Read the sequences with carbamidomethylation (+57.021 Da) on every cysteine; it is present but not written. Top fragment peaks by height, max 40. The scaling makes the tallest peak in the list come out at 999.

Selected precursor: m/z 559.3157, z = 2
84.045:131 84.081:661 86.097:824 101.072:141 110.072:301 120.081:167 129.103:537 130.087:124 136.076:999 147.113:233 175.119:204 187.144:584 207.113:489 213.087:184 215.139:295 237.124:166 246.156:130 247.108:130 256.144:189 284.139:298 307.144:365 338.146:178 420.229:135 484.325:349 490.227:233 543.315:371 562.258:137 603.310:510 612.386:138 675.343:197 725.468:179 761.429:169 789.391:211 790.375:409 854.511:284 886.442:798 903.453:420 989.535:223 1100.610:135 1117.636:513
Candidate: KDILEVICK
Confidence in the match: 0.99
Modified residues: only the fixed ones; Theoretical neutral mass: 1116.6213 Da; Error: -4.0 ppm; Share of listed intensity explained: 31%; Bonds covered: 5 of 8; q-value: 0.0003; Species: Enterobacter cloacae; Stretches of unproven order: D2-I3, L4-V6
Peak identities:
84.045 131 imm E-H2O
84.081 661 imm K-NH3
86.097 824 imm L/I
101.072 141 unassigned
110.072 301 unassigned
120.081 167 unassigned
129.103 537 y1-H2O
130.087 124 y1-NH3
136.076 999 unassigned
147.113 233 y1
175.119 204 unassigned
187.144 584 unassigned
207.113 489 unassigned
213.087 184 unassigned
215.139 295 unassigned
237.124 166 unassigned
246.156 130 unassigned
247.108 130 unassigned
256.144 189 unassigned
284.139 298 unassigned
307.144 365 y2
338.146 178 unassigned
420.229 135 y3
484.325 349 unassigned
490.227 233 unassigned
543.315 371 unassigned
562.258 137 unassigned
603.310 510 unassigned
612.386 138 unassigned
675.343 197 unassigned
725.468 179 unassigned
761.429 169 y6
789.391 211 unassigned
790.375 409 unassigned
854.511 284 unassigned
886.442 798 unassigned
903.453 420 unassigned
989.535 223 y8
1100.610 135 unassigned
1117.636 513 prec

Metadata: The origin of the sample is Enterobacter cloacae. Sample conditions: strain: ATCC 23355; material: cell lysate; extract: streptavidin enrichment of click-labelled proteins. enzyme=trypsin. Note that the instrument was Q Exactive Plus. Processing: isotope clusters collapsed and converted to charge 1; other peaks left as measured.